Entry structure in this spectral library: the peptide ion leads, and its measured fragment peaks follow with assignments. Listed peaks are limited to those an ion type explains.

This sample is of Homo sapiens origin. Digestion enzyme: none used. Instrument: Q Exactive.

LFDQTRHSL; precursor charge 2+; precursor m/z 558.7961
856.425, 1000 [y(7)+]
1003.491, 588 [y(8)+]
1116.583, 475 [precursor+]
233.165, 336 [a(2)+]
985.492, 188 [b(8)+]
613.339, 136 [y(5)+]
761.395, 94 [b(6)+]
261.159, 72 [b(2)+]
724.372, 68 [y(6)-NH3+]
839.401, 56 [y(7)-NH3+]
512.294, 54 [y(4)+]
219.134, 52 [y(2)+]
838.420, 45 [y(7)-H2O+]
898.454, 44 [b(7)+]
356.193, 38 [y(3)+]
449.731, 34 [b(7)++]
338.182, 33 [y(3)-H2O+]
428.719, 31 [y(7)++]
376.187, 30 [b(3)+]
371.204, 28 [y(6)++]
723.395, 27 [y(6)-H2O+]
986.461, 26 [y(8)-NH3+]
Posterior probability: 99%